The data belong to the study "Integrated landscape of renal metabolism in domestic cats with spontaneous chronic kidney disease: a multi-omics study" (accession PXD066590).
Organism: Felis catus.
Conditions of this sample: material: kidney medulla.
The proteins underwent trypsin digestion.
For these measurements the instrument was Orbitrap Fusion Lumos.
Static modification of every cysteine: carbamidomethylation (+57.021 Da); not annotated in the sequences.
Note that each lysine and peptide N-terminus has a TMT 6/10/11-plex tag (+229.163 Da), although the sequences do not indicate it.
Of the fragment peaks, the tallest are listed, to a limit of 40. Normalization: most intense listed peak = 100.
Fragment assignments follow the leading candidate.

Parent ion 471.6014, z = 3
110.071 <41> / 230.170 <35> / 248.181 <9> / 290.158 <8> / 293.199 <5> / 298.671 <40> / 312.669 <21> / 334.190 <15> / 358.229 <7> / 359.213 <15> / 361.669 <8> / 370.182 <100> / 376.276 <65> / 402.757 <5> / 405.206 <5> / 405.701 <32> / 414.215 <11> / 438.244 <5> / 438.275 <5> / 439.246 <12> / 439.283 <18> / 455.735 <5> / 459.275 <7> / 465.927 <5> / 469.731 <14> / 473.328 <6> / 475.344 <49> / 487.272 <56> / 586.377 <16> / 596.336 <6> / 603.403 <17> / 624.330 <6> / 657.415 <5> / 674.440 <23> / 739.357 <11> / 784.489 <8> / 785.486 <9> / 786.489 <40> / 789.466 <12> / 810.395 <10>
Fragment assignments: [(376.276, "y1+ +K"), (475.344, "y2+ +V"), (603.403, "y3+ +Q"), (674.440, "y4+ +A"), (789.466, "y5+ +D"), (359.213, "b1+ +E"), (487.272, "b2+ +Q"), (624.330, "b3+ +H"), (312.669, "b3++"), (739.357, "b4+ +D"), (370.182, "b4++"), (810.395, "b5+ +A"), (405.701, "b5++"), (469.731, "b6++ +Q"), (586.377, "y3-NH3+"), (657.415, "y4-NH3+"), (361.669, "b4-NH3++"), (459.275, "a2+"), (596.336, "a3+"), (465.927, "precursor-NH3+++"), (110.071, "imm. H"), (230.170, "cleaved tag")]
Suggested sequence: EQHDAQVK
Match confidence: 99%
Also possible: -
PTMs: only the fixed ones
Monoisotopic mass: 1411.7825 Da
Precursor error: -0.1 ppm
Bond coverage: 7 of 7
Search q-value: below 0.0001
From protein: Lamin B1 (LMNB1, A0ABI7YMP2)